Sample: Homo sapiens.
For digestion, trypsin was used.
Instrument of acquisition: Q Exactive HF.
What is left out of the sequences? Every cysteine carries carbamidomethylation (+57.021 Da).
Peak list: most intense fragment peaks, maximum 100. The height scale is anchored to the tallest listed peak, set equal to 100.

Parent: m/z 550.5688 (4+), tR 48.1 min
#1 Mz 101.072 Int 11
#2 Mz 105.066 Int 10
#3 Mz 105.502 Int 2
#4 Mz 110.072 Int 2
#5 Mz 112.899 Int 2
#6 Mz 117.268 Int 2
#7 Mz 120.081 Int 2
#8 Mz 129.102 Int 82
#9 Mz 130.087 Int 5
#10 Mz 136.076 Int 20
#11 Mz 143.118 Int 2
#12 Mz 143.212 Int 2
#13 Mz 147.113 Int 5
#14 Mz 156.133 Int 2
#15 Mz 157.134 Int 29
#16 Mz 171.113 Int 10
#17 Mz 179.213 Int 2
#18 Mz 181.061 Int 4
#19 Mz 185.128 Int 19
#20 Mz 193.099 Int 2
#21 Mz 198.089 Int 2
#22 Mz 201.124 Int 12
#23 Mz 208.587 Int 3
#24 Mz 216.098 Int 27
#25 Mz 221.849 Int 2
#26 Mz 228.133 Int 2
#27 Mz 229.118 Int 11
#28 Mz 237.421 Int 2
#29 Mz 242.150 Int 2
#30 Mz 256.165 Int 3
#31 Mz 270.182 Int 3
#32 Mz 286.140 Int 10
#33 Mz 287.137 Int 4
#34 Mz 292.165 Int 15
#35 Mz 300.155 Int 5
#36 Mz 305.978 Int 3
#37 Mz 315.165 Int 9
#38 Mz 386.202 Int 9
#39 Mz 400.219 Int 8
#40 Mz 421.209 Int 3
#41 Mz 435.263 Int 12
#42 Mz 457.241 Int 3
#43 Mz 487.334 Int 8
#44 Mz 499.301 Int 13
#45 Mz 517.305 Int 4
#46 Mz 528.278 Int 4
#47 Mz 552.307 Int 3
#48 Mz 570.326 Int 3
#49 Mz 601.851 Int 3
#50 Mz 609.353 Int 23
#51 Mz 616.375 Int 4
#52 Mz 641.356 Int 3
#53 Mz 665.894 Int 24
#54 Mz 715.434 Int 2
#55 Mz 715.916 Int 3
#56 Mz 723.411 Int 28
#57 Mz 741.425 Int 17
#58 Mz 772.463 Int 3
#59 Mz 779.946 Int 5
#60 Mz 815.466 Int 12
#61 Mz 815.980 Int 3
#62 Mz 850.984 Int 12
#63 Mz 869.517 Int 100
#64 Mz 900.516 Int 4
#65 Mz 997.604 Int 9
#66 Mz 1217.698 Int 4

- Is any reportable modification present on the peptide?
  No modifications to list.

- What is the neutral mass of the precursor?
  2198.246 Da, where the mass equals 4 times (m/z − 1.00728).

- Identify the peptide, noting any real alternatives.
  IASQVAALDLGYKPGVEAIRK
Match confidence: secure, 99%
Close rivals: none

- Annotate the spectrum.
  - 101.07: Q immonium
- 129.10: y_1-18
- 130.09: y_1-17
- 136.08: Y immonium
- 143.12: int. VA-28
- 147.11: y_1
- 157.13: a_2
- 171.11: int. VA
- 185.13: b_2
- 198.09: int. SQ-18
- 201.12: int. LD-28
- 216.10: int. SQ
- 228.13: int. QV
- 229.12: int. LD
- 242.15: int. VAA
- 256.17: int. AAL
- 286.14: int. DLG
- 292.17: int. YK
- 300.16: int. ALD
- 315.17: int. SQV
- 386.20: int. ASQV
- 400.22: b_4
- 435.26: y_8^2
- 487.33: y_4
- 552.31: b_6-18
- 570.33: b_6
- 609.35: y_11^2
- 616.38: y_5
- 641.36: b_7
- 665.89: y_12^2
- 715.43: y_6
- 723.41: y_13^2
- 772.46: y_7
- 779.95: y_14^2
- 815.47: y_15^2
- 850.98: y_16^2
- 869.52: y_8
- 900.52: y_17^2
- 997.60: y_9
- 1217.70: y_11

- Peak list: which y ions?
  y1, y4, y5, y6, y7, y8, y9, y11, y12, y13, y14, y15, y16 and y17.

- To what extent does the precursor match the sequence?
  Expected m/z 550.5679; deviation +1.7 ppm.

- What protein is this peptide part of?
  NADH-ubiquinone oxidoreductase 75 kDa subunit, mitochondrial (NDUFS1, P28331), residues 519 to 539.